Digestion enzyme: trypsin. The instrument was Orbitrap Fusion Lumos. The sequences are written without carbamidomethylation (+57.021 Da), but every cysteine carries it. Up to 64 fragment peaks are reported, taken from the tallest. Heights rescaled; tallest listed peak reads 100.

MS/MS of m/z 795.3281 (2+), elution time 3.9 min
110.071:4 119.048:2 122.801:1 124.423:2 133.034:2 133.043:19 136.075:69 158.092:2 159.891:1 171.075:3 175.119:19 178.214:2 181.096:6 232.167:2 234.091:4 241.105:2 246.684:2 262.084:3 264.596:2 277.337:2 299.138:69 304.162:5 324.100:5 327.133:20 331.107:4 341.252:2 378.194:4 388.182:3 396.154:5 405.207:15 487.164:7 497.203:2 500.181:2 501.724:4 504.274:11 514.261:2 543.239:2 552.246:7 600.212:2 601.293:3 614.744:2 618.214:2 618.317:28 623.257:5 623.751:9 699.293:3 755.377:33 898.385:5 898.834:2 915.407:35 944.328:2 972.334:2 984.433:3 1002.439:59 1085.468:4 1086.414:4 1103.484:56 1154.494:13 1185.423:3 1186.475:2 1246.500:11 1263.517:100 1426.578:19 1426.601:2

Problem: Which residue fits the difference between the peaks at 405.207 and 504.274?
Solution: Spacing 99.067 -> valine (V), residue mass 99.068.

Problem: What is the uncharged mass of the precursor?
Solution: (m/z − 1.00728) × 2 = 1588.642 Da.

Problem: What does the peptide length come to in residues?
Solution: Residues: 12.

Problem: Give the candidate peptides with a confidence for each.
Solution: YYCTSCHNVTER (99%)

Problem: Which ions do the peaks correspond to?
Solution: H immonium at 110.071, C(cam) immonium at 133.043, Y immonium at 136.075, y1-NH3 at 158.092, y1 at 175.119, int CT-CO at 234.091, int CT at 262.084, a2 at 299.138, y2 at 304.162, int YC at 324.100, b2 at 327.133, y6²⁺ at 378.194, y3-NH3 at 388.182, y3 at 405.207, b3 at 487.164, y8²⁺ at 501.724, y4 at 504.274, y9-H2O²⁺ at 543.239, y9²⁺ at 552.246, y5-NH3 at 601.293, y5 at 618.317, y10-H2O²⁺ at 623.257, y10-NH3²⁺ at 623.751, y6 at 755.377, y7-NH3 at 898.385, y7 at 915.407, b7 at 972.334, y8-H2O at 984.433, y8 at 1002.439, y9-H2O at 1085.468, y9 at 1103.484, y10-NH3 at 1246.500, y10 at 1263.517, y11 at 1426.578

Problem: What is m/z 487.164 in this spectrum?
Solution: Ion: b3. m/z: 487.164. Corresponds to the first 3 residues (YYC), charge 1+.

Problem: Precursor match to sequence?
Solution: m/z calculated: 795.3272. Resulting error: +1.1 ppm.

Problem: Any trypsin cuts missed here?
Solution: None.

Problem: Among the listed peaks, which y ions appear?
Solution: y1, y2, y3, y4, y5, y6, y7, y8, y9, y10 and y11.